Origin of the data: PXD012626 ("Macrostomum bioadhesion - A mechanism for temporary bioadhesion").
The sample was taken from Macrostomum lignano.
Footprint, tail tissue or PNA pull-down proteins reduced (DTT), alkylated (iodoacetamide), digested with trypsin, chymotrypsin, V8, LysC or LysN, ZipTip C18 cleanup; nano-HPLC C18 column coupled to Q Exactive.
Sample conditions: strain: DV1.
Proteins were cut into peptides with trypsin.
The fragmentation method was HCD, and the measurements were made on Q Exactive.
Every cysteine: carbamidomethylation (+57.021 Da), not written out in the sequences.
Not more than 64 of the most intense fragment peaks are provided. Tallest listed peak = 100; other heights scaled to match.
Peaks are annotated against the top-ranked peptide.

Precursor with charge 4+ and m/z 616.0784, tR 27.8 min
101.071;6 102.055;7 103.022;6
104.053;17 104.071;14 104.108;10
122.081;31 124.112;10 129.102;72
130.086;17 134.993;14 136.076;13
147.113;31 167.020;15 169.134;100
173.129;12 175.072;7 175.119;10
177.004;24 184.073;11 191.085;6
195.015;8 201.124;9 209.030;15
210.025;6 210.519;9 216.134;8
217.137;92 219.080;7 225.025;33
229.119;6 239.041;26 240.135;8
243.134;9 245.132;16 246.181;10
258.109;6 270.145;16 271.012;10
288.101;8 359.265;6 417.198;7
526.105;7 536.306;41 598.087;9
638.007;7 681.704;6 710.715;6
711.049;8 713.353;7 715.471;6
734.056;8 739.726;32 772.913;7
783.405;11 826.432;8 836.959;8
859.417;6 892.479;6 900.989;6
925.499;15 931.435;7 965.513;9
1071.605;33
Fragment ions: {"y1": 147.113, "y2": 246.181, "y3": 359.265, "y6": 715.471, "y10": 1071.605, "y10++": 536.306, "y14++": 772.913, "y15++": 836.959, "y16++": 900.989, "y17++": 965.513, "y18+++": 681.704, "y19+++": 710.715, "y20+++": 739.726, "y21+++": 783.405, "b2": 245.132, "y1-H2O": 129.102, "y1-NH3": 130.086, "y16-NH3++": 892.479, "a2": 217.137, "SSIE internal": 417.198, "imm. Q": 101.071, "imm. E": 102.055, "imm. M": 104.053, "y19+++ isotope": 711.049}
Peptide: IMSSIEQKEESKPGSDKVELVK - secure
Calculated mass: 2460.2782 Da; Share of listed intensity explained: 46%; Measured neutral mass: 2460.284 Da; Stretches of unproven order: E9-K12, P13-D16, K17-E19